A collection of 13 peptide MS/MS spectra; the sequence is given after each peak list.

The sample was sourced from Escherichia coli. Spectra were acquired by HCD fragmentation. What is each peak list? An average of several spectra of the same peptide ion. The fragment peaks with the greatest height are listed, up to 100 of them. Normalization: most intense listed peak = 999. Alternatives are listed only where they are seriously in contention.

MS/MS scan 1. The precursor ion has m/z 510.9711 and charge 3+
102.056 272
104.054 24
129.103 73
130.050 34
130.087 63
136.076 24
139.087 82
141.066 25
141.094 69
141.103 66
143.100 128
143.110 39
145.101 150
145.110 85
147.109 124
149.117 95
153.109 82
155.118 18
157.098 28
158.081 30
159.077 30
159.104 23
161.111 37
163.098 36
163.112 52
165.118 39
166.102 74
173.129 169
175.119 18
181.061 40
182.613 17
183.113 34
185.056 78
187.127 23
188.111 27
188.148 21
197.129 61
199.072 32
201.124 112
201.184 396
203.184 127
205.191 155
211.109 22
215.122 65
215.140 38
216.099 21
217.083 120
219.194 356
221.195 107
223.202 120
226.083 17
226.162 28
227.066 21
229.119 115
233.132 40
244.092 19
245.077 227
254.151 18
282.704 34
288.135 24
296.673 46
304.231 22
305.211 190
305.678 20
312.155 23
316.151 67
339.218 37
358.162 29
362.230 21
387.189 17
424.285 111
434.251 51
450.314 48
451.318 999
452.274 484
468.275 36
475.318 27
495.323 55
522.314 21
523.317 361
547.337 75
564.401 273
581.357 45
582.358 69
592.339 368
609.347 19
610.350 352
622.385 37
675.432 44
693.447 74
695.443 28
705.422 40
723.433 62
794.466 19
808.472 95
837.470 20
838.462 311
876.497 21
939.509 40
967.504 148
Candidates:
#1 (+304.21)-FASLDELK(+304.21), probability 99%
Theoretical neutral mass: 1529.8915 Da
Cleavages seen: 6 of 7
Residues the ladder does not order: F1-A2
Identified fragments:
imm. E 102.06
internal AS-H2O 141.07
internal AS 159.08
internal SL-CO 173.13
internal SL-H2O 183.11
internal SL 201.12
internal DE-CO 217.08
y1++ 226.16
internal DE-H2O 227.07
internal LD 229.12
internal DE 245.08
y2++ 282.70
tag ion 305.21
internal SLD 316.15
internal LDE 358.16
internal ASLD 387.19
a1 424.29
y1 451.32
a2 495.32
b2 523.32
y2 564.40
a3 582.36
b3-H2O 592.34
b3 610.35
y3-H2O 675.43
y3 693.45
a4 695.44
b4-H2O 705.42
b4 723.43
y4 808.47
b5 838.46
a6 939.51
b6 967.50

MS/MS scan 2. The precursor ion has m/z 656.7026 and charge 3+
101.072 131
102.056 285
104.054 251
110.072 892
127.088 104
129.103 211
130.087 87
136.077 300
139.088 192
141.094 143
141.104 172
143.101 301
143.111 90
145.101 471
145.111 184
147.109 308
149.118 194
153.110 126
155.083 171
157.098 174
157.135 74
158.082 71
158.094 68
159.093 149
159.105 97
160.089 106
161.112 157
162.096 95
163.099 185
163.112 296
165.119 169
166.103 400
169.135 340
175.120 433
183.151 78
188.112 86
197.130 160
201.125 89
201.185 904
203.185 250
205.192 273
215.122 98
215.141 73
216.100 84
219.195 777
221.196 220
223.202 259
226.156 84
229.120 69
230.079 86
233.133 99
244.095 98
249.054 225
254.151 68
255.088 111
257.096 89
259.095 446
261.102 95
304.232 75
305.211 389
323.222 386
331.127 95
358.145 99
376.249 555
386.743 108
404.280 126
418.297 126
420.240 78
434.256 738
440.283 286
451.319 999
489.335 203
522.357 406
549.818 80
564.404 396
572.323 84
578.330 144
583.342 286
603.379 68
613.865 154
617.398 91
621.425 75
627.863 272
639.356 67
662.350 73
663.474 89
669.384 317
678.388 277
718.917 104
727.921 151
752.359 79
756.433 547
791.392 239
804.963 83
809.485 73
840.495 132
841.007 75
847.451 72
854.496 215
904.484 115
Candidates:
#1 (+304.21)-EPMELTNDAVIK(+304.21), probability 90%
Theoretical neutral mass: 1967.0859 Da
Cleavages seen: 7 of 11
Residues the ladder does not order: P2-M3, T6-A9
Identified fragments:
imm. E 102.06
imm. M 104.05
tag ion 305.21
b1 434.26
y1 451.32
y2 564.40
b3 662.35
y3 663.47
b4 791.39
b5 904.48

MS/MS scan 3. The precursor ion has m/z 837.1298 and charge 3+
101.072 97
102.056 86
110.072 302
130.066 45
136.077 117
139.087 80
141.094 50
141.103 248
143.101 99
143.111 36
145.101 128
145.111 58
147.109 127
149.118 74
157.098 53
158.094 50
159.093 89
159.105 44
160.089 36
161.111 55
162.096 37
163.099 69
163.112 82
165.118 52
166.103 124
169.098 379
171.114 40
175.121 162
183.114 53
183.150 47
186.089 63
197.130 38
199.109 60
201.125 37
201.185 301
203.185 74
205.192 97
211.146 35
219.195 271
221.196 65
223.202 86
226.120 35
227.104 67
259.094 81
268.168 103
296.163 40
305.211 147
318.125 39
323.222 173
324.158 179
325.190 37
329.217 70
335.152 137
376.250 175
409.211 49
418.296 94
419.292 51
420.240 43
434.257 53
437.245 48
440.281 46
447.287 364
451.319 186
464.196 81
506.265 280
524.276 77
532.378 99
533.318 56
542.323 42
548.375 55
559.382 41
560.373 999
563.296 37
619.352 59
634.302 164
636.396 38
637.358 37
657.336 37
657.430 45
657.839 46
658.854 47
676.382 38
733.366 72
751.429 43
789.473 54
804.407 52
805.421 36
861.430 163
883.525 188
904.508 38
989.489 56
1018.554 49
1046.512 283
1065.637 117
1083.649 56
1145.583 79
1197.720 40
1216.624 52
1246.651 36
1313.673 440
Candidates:
#1 (+304.21)-AALPPEISLPAVGQGAVGIEC(+57.02)R, probability 99%
Theoretical neutral mass: 2508.3677 Da
Cleavages seen: 18 of 21
Residues the ladder does not order: P5-E6, I7-S8, G18-I19
Identified fragments:
imm. Q 101.07
imm. E 102.06
y1-NH3 158.09
y1 175.12
internal PAV 268.17
tag ion 305.21
y2-NH3 318.13
internal PPE 324.16
internal PAVG 325.19
y2 335.15
b1 376.25
a2 419.29
internal LPPE 437.25
b2 447.29
y3 464.20
internal PPEIS 524.28
a3 532.38
b3 560.37
y5 634.30
internal PPEISL 637.36
y13++ 657.34
b4 657.43
y13++ iso1 657.84
y6 733.37
y7 804.41
y16-NH3++ 805.42
y8 861.43
b6 883.53
y9 989.49
y10 1046.51
b8-H2O 1065.64
b8 1083.65
y11 1145.58
y12 1216.62
y13 1313.67

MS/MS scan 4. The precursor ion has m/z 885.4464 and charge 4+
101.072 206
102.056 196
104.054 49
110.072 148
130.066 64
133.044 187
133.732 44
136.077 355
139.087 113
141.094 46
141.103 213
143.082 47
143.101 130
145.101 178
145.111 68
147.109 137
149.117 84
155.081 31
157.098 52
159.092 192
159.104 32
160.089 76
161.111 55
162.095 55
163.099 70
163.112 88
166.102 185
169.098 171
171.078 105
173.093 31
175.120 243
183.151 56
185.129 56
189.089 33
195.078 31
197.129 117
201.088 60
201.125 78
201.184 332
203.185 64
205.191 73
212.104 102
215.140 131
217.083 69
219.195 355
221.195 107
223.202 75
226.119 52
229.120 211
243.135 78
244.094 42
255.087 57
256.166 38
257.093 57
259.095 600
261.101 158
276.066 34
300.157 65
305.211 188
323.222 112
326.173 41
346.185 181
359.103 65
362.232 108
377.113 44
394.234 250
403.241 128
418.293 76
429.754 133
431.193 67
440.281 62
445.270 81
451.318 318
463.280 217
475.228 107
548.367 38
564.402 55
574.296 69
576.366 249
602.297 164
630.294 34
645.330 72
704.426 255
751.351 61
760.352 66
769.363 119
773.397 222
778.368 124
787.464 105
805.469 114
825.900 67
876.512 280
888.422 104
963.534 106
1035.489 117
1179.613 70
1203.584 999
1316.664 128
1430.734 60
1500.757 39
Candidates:
#1 (+304.21)-GTLQTASTDC(+57.02)DTIVEAAALLPAFDQAVEGNR, probability 99%
Theoretical neutral mass: 3537.7564 Da
Cleavages seen: 19 of 30
Residues the ladder does not order: T8-D9, C10-A17, A18-L19, P21-A22, G29-N30
Identified fragments:
imm. Q 101.07
imm. E 102.06
imm. C(cam) 133.04
y1 175.12
internal AAL 256.17
internal VEA 300.16
tag ion 305.21
y3 346.19
internal TDC(+57.02)-H2O 359.10
b1 362.23
internal TDC(+57.02) 377.11
internal PAFD 431.19
b2-H2O 445.27
b2 463.28
y4 475.23
a3 548.37
y5 574.30
b3 576.37
y11++ 602.30
internal PAFDQA 630.29
y6 645.33
b4 704.43
y7 773.40
b5-H2O 787.46
b5 805.47
b6 876.51
y8 888.42
b7 963.53
y9 1035.49
b9 1179.61
y11 1203.58
y12 1316.66
y14 1500.76

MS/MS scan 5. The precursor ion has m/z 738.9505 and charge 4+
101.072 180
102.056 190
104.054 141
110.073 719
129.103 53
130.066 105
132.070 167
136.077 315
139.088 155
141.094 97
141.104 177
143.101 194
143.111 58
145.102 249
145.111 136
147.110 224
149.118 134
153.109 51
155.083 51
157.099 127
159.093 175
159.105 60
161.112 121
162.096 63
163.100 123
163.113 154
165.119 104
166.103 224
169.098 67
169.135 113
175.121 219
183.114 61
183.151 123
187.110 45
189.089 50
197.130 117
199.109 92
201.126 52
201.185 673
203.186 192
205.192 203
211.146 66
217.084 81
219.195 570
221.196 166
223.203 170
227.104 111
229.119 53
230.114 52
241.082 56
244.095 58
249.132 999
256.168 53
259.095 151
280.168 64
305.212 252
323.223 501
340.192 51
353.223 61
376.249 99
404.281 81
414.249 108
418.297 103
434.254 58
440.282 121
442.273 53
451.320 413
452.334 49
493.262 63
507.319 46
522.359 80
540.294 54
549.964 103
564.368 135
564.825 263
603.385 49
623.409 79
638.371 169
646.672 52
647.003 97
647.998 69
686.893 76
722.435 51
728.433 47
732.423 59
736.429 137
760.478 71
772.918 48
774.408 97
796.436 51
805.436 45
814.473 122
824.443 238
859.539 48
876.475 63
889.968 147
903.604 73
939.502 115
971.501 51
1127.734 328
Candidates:
#1 (+304.21)-EK(+304.21)FDFPVVGVVPAIK(+304.21)PAAR, probability 90%
Theoretical neutral mass: 2951.7729 Da
Cleavages seen: 11 of 18
Residues the ladder does not order: K2-F3, V8-G9, P12-K15
Identified fragments:
imm. E 102.06
y3++ 159.11
y1 175.12
y4-NH3++ 199.11
tag ion 305.21
y4 414.25
b1 434.25
b3++ 507.32
y8++ 564.37
b4++ 564.83
b5++ 638.37
b6++ 686.89
b7++ 736.43
b9++ 814.47
y8 1127.73

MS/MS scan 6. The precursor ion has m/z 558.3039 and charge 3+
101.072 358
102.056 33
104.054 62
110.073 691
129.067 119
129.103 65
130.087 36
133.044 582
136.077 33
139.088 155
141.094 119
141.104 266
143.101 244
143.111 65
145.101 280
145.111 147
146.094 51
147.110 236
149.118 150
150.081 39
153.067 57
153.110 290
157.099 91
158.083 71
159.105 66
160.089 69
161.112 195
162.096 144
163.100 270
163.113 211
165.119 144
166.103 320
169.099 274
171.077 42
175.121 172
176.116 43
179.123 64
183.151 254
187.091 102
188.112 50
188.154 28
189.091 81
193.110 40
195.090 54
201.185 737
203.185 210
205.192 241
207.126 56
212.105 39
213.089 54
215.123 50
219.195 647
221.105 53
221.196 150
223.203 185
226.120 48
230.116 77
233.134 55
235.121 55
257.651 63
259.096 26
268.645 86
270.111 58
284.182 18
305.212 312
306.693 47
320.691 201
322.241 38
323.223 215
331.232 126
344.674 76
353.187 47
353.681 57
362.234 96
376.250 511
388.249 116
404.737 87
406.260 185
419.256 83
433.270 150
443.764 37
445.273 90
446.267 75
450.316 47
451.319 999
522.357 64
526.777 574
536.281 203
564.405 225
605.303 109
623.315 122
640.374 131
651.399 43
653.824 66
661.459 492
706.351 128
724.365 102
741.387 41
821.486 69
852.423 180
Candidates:
#1 (+304.21)-AC(+57.02)STQC(+57.02)PIK(+304.21), probability 99%
Theoretical neutral mass: 1671.8898 Da
Cleavages seen: 8 of 8
Residues the ladder does not order: none
Identified fragments:
imm. Q 101.07
imm. C(cam) 133.04
tag ion 305.21
y3++ 331.23
b1 376.25
y1 451.32
b2 536.28
y2 564.41
b3-H2O 605.30
b3 623.32
y3 661.46
b4-H2O 706.35
b4 724.37
y4 821.49
b5 852.42

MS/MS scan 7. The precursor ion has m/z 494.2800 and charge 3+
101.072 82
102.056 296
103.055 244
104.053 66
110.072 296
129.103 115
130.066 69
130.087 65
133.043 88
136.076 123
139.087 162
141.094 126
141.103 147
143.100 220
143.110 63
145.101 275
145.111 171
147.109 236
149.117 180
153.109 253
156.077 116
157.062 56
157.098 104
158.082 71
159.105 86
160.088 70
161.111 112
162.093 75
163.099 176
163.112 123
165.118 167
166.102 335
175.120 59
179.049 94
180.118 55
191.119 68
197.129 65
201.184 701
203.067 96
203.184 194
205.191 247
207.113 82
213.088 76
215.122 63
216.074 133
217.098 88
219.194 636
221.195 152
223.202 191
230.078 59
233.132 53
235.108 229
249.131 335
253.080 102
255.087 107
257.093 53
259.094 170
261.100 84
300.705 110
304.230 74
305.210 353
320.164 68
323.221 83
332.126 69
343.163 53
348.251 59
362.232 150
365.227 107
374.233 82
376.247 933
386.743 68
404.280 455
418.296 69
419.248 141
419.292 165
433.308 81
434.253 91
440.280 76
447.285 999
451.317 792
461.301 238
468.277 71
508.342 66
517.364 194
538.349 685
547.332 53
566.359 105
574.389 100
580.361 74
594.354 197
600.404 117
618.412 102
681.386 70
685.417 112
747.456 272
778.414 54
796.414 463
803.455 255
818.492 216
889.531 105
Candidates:
#1 (+304.21)-AAFSDFSK(+304.21), probability 99%
Theoretical neutral mass: 1479.8183 Da
Cleavages seen: 7 of 7
Residues the ladder does not order: none
Identified fragments:
tag ion 305.21
a1 348.25
b1 376.25
a2 419.29
y1-H2O 433.31
b2 447.29
y1 451.32
y2 538.35
a3 566.36
b3 594.35
b4 681.39
y3 685.42
b5 796.41

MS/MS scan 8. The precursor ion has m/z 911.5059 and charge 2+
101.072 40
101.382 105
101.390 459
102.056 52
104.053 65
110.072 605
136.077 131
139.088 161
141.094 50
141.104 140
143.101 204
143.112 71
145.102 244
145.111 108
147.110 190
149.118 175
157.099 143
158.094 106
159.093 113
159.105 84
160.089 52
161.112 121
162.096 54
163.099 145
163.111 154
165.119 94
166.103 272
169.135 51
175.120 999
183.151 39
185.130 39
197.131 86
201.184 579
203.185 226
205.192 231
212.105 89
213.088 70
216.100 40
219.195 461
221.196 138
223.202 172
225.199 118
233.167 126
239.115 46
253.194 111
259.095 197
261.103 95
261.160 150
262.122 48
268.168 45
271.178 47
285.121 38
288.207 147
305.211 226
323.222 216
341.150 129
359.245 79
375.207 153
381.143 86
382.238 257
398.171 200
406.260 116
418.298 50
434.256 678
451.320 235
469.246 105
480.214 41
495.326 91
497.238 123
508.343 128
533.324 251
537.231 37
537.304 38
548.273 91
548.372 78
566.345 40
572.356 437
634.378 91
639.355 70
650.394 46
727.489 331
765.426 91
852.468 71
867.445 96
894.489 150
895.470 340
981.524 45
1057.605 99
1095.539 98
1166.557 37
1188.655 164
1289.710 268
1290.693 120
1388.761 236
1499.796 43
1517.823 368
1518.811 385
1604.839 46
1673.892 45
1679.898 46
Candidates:
#1 (+304.21)-EVTMSQDALLAALR, probability 99%
Theoretical neutral mass: 1820.9973 Da
Cleavages seen: 10 of 13
Residues the ladder does not order: Q6-D7, L9-A11
Identified fragments:
imm. Q 101.07
imm. E 102.06
imm. M 104.05
y1-NH3 158.09
y1 175.12
y2-NH3 271.18
y2 288.21
tag ion 305.21
y3 359.25
a1 406.26
b1 434.26
b2 533.32
b3 634.38
y7 727.49
b4 765.43
b5 852.47
y10 1057.61
b7 1095.54
b8 1166.56
y11 1188.66
y12 1289.71
y12 iso1 1290.69
y13 1388.76
b12-NH3 1517.82
b12-NH3 iso1 1518.81

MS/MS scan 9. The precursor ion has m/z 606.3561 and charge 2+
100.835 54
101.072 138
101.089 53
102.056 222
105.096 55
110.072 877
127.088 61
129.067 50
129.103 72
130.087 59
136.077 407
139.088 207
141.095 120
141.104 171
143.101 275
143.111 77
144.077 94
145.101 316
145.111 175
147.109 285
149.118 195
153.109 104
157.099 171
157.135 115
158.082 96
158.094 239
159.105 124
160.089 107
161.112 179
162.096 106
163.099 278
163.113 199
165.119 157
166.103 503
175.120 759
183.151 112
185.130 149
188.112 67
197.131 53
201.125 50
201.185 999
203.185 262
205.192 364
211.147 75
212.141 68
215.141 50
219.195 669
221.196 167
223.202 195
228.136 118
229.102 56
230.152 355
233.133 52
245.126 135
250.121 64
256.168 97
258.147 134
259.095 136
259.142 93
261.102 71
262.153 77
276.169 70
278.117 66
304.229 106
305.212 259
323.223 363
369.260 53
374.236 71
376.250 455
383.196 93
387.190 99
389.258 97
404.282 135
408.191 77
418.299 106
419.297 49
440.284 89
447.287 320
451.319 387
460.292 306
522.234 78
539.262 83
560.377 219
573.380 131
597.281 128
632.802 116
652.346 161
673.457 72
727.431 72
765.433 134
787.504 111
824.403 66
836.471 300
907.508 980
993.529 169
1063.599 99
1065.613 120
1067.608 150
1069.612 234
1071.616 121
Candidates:
#1 (+304.21)-AAILNYSR, probability 99%
Theoretical neutral mass: 1210.6977 Da
Cleavages seen: 7 of 7
Residues the ladder does not order: none
Identified fragments:
imm. Y 136.08
y1-NH3 158.09
y1 175.12
y2-NH3 245.13
y2 262.15
tag ion 305.21
b1 376.25
y3-NH3 408.19
a2 419.30
b2 447.29
y4-NH3 522.23
y4 539.26
b3 560.38
y5 652.35
b4 673.46
y6 765.43
b5 787.50
y7 836.47

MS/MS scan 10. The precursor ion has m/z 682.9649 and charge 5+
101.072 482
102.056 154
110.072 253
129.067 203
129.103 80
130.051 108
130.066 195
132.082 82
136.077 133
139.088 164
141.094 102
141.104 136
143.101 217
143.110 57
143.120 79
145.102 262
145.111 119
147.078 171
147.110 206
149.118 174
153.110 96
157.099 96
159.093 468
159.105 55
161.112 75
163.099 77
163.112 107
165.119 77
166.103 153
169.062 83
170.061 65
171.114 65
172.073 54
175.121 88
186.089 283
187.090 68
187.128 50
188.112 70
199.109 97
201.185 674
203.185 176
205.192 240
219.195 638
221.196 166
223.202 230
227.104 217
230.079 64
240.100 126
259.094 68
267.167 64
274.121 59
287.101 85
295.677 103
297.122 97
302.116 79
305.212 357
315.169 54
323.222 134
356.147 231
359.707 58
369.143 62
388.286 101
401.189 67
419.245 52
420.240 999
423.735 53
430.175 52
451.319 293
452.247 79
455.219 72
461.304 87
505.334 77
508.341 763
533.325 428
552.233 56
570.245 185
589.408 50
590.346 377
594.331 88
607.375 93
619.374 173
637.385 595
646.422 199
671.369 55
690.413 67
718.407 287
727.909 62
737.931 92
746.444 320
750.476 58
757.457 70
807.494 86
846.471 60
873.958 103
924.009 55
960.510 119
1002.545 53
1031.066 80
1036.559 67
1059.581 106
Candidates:
#1 (+304.21)-DLGQQGGVK(+304.21)PEEVDWQDNGLEGK(+304.21), probability 99%
Theoretical neutral mass: 3409.7882 Da
Cleavages seen: 16 of 22
Residues the ladder does not order: P10-E12, V13-D14, W15-Q16, D17-N18
Identified fragments:
imm. Q 101.07
imm. E 102.06
imm. W 159.09
internal DNG 287.10
tag ion 305.21
internal PEE 356.15
internal VDW 401.19
b1 420.24
internal DWQ 430.18
y1 451.32
internal PEEV 455.22
a2 505.33
y2 508.34
b2 533.33
internal PEEVD 570.25
internal GVK(+304.21) 589.41
b3 590.35
y3-H2O 619.37
y3 637.39
internal GGVK(+304.21) 646.42
a4 690.41
b4 718.41
b9-NH3++ 737.93
b9++ 746.44
y4 750.48
y5 807.49
b5 846.47
b12++ 924.01
b7 960.51
b14++ 1031.07
y7 1036.56
b8 1059.58

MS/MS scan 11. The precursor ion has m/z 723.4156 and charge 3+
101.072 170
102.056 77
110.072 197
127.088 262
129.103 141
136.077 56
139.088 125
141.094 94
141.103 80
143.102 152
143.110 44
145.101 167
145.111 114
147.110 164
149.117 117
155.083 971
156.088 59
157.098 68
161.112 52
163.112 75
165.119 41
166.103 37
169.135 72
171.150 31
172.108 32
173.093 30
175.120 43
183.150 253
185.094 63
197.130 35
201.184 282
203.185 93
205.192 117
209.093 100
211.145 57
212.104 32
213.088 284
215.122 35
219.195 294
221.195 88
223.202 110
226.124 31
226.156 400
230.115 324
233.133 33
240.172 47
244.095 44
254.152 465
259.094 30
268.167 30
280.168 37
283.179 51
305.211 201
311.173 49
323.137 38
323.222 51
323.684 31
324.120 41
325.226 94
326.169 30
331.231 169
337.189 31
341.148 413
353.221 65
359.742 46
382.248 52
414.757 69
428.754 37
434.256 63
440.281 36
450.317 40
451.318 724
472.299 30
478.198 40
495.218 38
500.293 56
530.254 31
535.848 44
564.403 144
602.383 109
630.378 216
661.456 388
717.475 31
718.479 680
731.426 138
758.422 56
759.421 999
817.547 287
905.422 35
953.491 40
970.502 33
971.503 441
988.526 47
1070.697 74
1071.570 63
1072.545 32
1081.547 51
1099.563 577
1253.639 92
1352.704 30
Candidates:
#1 (+304.21)-FHGPIIGAGAYTVEK(+304.21), probability 90%
Theoretical neutral mass: 2167.2251 Da
Cleavages seen: 3 of 14
Residues the ladder does not order: F1-G3, P4-I5, I6-E14
Identified fragments:
imm. E 102.06
imm. H 110.07
imm. Y 136.08
y1++ 226.16
tag ion 305.21
b3++ 323.68
b5++ 428.75
y1 451.32

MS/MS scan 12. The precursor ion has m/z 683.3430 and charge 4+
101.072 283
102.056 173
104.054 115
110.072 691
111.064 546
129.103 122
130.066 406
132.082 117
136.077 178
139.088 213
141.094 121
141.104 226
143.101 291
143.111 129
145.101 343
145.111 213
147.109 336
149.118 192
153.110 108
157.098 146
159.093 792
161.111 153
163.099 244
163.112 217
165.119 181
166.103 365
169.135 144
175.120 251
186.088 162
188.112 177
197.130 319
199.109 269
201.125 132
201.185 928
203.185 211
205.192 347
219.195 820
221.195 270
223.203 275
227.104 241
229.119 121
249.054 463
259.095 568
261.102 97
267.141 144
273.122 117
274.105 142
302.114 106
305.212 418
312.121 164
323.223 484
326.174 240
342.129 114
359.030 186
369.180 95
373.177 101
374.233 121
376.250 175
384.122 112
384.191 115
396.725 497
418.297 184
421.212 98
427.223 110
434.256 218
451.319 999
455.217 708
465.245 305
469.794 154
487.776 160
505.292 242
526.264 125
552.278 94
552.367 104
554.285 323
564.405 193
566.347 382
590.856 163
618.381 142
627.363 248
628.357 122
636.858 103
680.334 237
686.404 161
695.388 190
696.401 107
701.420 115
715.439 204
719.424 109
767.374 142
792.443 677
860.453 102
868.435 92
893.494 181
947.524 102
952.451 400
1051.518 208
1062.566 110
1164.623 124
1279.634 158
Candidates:
#1 (+304.21)-C(+57.02)SQSGQVLDWTGDVTPEDK(+304.21), probability 99%
Theoretical neutral mass: 2729.3428 Da
Cleavages seen: 12 of 18
Residues the ladder does not order: G5-Q6, L8-D9, W10-V14
Identified fragments:
imm. Q 101.07
imm. E 102.06
imm. W 159.09
internal QSG 273.12
internal TGD 274.11
tag ion 305.21
internal PED 342.13
internal TGDV 373.18
y4++ 396.73
internal VTPE 427.22
y1 451.32
b1 465.25
y6-H2O++ 487.78
b2 552.28
y2 566.35
b3 680.33
y3 695.39
y3 iso1 696.40
b4 767.37
y4 792.44
y5 893.49
b6 952.45
b7 1051.52
b9 1279.63

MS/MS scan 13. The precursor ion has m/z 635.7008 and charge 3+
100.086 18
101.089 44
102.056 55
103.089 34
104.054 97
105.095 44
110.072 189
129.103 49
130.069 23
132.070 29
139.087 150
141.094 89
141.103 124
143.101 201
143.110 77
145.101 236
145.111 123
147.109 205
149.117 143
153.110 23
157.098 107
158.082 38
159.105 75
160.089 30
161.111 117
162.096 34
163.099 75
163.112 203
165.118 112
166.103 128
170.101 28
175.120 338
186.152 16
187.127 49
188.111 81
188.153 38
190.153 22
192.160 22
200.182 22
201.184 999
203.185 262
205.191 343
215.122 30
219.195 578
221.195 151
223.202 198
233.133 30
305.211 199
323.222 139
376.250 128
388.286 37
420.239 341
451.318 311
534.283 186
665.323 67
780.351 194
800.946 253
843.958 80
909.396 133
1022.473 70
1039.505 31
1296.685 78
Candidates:
#1 (+304.21)-DNMDELK(+304.21)K(+304.21), probability 99%
Theoretical neutral mass: 1904.0805 Da
Cleavages seen: 7 of 7
Residues the ladder does not order: none
Identified fragments:
imm. E 102.06
imm. M 104.05
tag ion 305.21
b1 420.24
y1 451.32
b2 534.28
b3 665.32
b4 780.35
b5 909.40
b6 1022.47